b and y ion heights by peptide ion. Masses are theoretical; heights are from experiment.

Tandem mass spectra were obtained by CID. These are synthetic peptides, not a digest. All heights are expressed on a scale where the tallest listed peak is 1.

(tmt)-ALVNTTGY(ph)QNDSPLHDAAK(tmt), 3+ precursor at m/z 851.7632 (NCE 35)
301.207, 0.12 b(1)+
317.192, 0.03 y(4)++
376.276, 0.39 y(1)+
385.722, 0.26 y(5)++
414.291, 0.15 b(2)+
442.264, 0.15 y(6)++
447.313, 0.31 y(2)+
490.790, 0.26 y(7)++
513.360, 0.16 b(3)+
518.350, 0.46 y(3)+
534.306, 0.50 y(8)++
591.819, 0.08 y(9)++
627.403, 0.16 b(4)+
633.377, 0.52 y(4)+
648.841, 0.11 y(10)++
712.870, 0.15 y(11)++
728.450, 0.21 b(5)+
770.436, 0.46 y(5)+
829.498, 0.34 b(6)+
834.385, 1.00 y(12)++
862.896, 0.15 y(13)++
883.520, 0.08 y(6)+
886.520, 0.11 b(7)+
913.420, 0.40 y(14)++
960.956, 0.23 b(15)++
963.943, 0.09 y(15)++
980.573, 0.17 y(7)+
1018.470, 0.38 b(16)++
1020.965, 0.07 y(16)++
1053.988, 0.18 b(17)++
1067.605, 0.12 y(8)+
1070.499, 0.12 y(17)++
1089.507, 0.22 b(18)++
1127.041, 0.11 y(18)++
1129.549, 0.12 b(8)+
1182.632, 0.10 y(9)+
1257.608, 0.10 b(9)+
1296.675, 0.03 y(10)+
1371.651, 0.04 b(10)+
1486.678, 0.21 b(11)+
1573.710, 0.07 b(12)+
1783.847, 0.03 b(14)+

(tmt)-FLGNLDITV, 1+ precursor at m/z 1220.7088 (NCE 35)
377.239, 0.05 b(1)+
490.323, 0.08 b(2)+
547.344, 0.04 b(3)+
661.387, 0.17 b(4)+
774.471, 0.16 b(5)+
844.477, 0.01 y(8)+
889.498, 1.00 b(6)+
1002.582, 0.56 b(7)+
1103.630, 0.33 b(8)+

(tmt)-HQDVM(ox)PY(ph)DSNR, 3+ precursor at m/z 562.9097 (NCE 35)
248.147, 0.01 b(2)++
305.661, 0.18 b(3)++
355.195, 0.23 b(4)++
367.229, 0.05 b(1)+
376.194, 0.06 y(3)+
416.155, 1.00 y(6)++
428.713, 0.80 b(5)++
489.673, 0.28 y(7)++
491.221, 0.03 y(4)+
495.288, 0.02 b(2)+
539.207, 0.03 y(8)++
610.315, 0.10 b(3)+
656.268, 0.05 b(8)++
660.750, 0.01 y(10)++
709.383, 0.24 b(4)+
734.250, 0.02 y(5)+
831.303, 0.52 y(6)+
856.418, 0.28 b(5)+
978.339, 0.05 y(7)+

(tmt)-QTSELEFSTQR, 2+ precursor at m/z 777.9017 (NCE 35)
303.178, 0.02 y(2)+
358.229, 0.35 b(1)+
404.225, 0.03 y(3)+
459.276, 0.18 b(2)+
491.257, 0.08 y(4)+
546.308, 0.10 b(3)+
638.326, 0.90 y(5)+
675.351, 0.56 b(4)+
767.368, 0.09 y(6)+
788.435, 0.27 b(5)+
880.452, 0.41 y(7)+
917.478, 1.00 b(6)+
1009.495, 0.11 y(8)+
1064.546, 0.37 b(7)+
1096.527, 0.32 y(9)+
1151.578, 0.16 b(8)+
1197.575, 0.68 y(10)+
1252.626, 0.07 b(9)+
1380.684, 0.16 b(10)+

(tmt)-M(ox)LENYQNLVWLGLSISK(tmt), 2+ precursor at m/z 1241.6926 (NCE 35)
376.276, 0.07 y(1)+
463.308, 0.20 y(2)+
576.392, 0.07 y(3)+
663.424, 0.27 y(4)+
776.508, 0.07 y(5)+
833.529, 0.73 y(6)+
896.439, 0.07 b(5)+
946.613, 0.47 y(7)+
1024.497, 0.07 b(6)+
1132.693, 1.00 y(8)+
1138.540, 0.13 b(7)+
1231.761, 0.13 y(9)+
1251.624, 0.13 b(8)+
1344.845, 0.13 y(10)+
1350.693, 0.40 b(9)+
1458.888, 0.13 y(11)+
1536.772, 0.13 b(10)+
1586.947, 0.27 y(12)+
1649.856, 0.13 b(11)+
1750.010, 0.07 y(13)+
1864.053, 0.07 y(14)+

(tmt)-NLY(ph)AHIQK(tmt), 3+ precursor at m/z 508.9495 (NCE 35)
309.213, 0.03 y(3)++
344.213, 0.02 b(1)+
376.276, 0.20 y(1)+
377.742, 0.09 y(4)++
413.261, 0.01 y(5)++
454.715, 1.00 b(5)++
457.297, 0.03 b(2)+
504.334, 0.17 y(2)+
511.257, 0.01 b(6)++
534.776, 0.02 y(6)++
575.286, 0.14 b(7)++
591.318, 0.04 y(7)++
617.418, 0.34 y(3)+
700.327, 0.04 b(3)+
754.477, 0.02 y(4)+
771.364, 0.13 b(4)+
908.423, 0.07 b(5)+

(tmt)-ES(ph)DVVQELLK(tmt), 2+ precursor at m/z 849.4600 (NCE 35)
359.213, 0.21 b(1)+
376.276, 0.66 y(1)+
430.276, 0.01 y(5)++
489.360, 0.39 y(2)+
526.211, 0.12 b(2)+
529.345, 0.02 y(7)++
586.858, 0.07 y(8)++
602.444, 0.47 y(3)+
641.238, 0.46 b(3)+
670.357, 0.03 y(9)++
731.486, 0.31 y(4)+
740.307, 0.42 b(4)+
839.375, 0.22 b(5)+
859.545, 0.36 y(5)+
958.613, 0.74 y(6)+
967.434, 0.17 b(6)+
1057.682, 1.00 y(7)+
1096.476, 0.23 b(7)+
1172.709, 0.57 y(8)+
1209.560, 0.22 b(8)+
1322.644, 0.28 b(9)+
1339.707, 0.09 y(9)+

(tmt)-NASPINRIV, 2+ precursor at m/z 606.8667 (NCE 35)
231.170, 0.03 y(2)+
344.213, 0.28 b(1)+
387.271, 0.14 y(3)+
415.250, 0.26 b(2)+
491.785, 1.00 b(7)++
501.314, 0.28 y(4)+
502.282, 0.68 b(3)+
548.327, 0.53 b(8)++
599.335, 0.30 b(4)+
614.398, 0.01 y(5)+
711.451, 0.35 y(6)+
712.419, 0.59 b(5)+
798.483, 0.30 y(7)+
826.462, 0.15 b(6)+
869.520, 0.24 y(8)+

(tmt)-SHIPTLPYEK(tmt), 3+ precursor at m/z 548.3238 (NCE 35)
284.176, 0.02 b(3)++
332.703, 0.02 b(4)++
376.276, 0.08 y(1)+
383.221, 1.00 y(4)++
439.763, 0.32 y(5)++
454.261, 0.06 b(2)+
488.295, 0.03 b(7)++
505.318, 0.19 y(2)+
538.813, 0.15 y(7)++
567.345, 0.36 b(3)+
569.827, 0.04 b(8)++
595.355, 0.03 y(8)++
634.348, 0.07 b(9)++
668.382, 0.12 y(3)+
765.446, 0.72 b(5)+
878.530, 0.33 b(6)+

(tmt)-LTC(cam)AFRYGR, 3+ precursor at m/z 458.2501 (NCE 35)
175.119, 0.17 y(1)+
198.106, 0.02 y(3)++
232.140, 0.14 y(2)+
276.156, 0.04 y(4)++
343.254, 0.22 b(1)+
349.690, 0.07 y(5)++
385.209, 0.11 y(6)++
395.204, 0.71 y(3)+
444.302, 1.00 b(2)+
465.224, 0.06 y(7)++
489.773, 0.38 b(6)++
515.748, 0.49 y(8)++
551.305, 0.05 y(4)+
571.305, 0.11 b(7)++
599.816, 0.79 b(8)++
604.333, 0.41 b(3)+
675.370, 0.63 b(4)+
698.373, 0.03 y(5)+
822.438, 0.07 b(5)+

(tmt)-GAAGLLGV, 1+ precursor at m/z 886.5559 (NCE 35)
287.192, 0.10 b(1)+
288.192, 0.03 y(3)+
358.229, 0.30 b(2)+
401.276, 0.03 y(4)+
429.266, 0.15 b(3)+
458.297, 0.17 y(5)+
486.287, 0.17 b(4)+
529.334, 0.03 y(6)+
599.371, 0.37 b(5)+
600.372, 0.07 y(7)+
712.456, 0.60 b(6)+
769.477, 1.00 b(7)+

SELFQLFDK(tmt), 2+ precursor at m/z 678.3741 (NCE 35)
217.082, 0.05 b(2)+
330.166, 0.15 b(3)+
376.276, 0.41 y(1)+
440.260, 0.04 y(5)++
477.234, 0.13 b(4)+
491.303, 0.75 y(2)+
513.795, 0.16 y(6)++
570.337, 0.26 y(7)++
605.293, 0.21 b(5)+
634.858, 0.03 y(8)++
638.371, 1.00 y(3)+
718.377, 0.40 b(6)+
751.455, 0.47 y(4)+
865.445, 0.29 b(7)+
879.514, 0.28 y(5)+
980.472, 0.19 b(8)+
1026.582, 0.09 y(6)+
1139.666, 0.01 y(7)+

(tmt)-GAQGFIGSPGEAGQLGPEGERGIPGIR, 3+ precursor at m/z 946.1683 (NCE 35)
287.192, 0.02 b(1)+
345.224, 0.01 y(3)+
358.229, 0.06 b(2)+
384.746, 0.17 y(7)++
442.277, 0.28 y(4)+
449.267, 0.01 y(8)++
477.778, 0.45 y(9)++
486.287, 0.15 b(3)+
542.299, 0.02 y(10)++
543.309, 0.12 b(4)+
555.361, 0.04 y(5)+
590.825, 0.03 y(11)++
612.383, 0.20 y(6)+
619.336, 0.11 y(12)++
675.878, 0.05 y(13)++
690.377, 0.40 b(5)+
739.907, 0.02 y(14)++
768.484, 0.11 y(7)+
803.461, 1.00 b(6)+
860.483, 0.26 b(7)+
868.458, 0.02 y(17)++
896.969, 0.06 y(18)++
897.526, 0.02 y(8)+
947.515, 0.08 b(8)+
954.548, 0.07 y(9)+
989.011, 0.11 y(20)++
1017.522, 0.62 y(21)++
1044.568, 0.01 b(9)+
1074.064, 0.38 y(22)++
1101.589, 0.04 b(10)+
1113.061, 0.17 b(21)++
1141.572, 0.17 b(22)++
1147.598, 0.17 y(23)++
1176.109, 0.53 y(24)++
1180.643, 0.03 y(11)+
1198.114, 0.35 b(23)++
1230.632, 0.40 b(11)+
1237.665, 0.03 y(12)+
1240.138, 0.21 y(25)++
1246.640, 0.01 b(24)++
1275.151, 0.36 b(25)++
1301.669, 0.08 b(12)+
1331.693, 0.47 b(26)++
1350.749, 0.02 y(13)+
1358.690, 0.04 b(13)+
1486.749, 0.09 b(14)+
1535.829, 0.01 y(15)+
1599.833, 0.11 b(15)+
1606.866, 0.03 y(16)+
1656.854, 0.06 b(16)+
1882.950, 0.15 b(18)+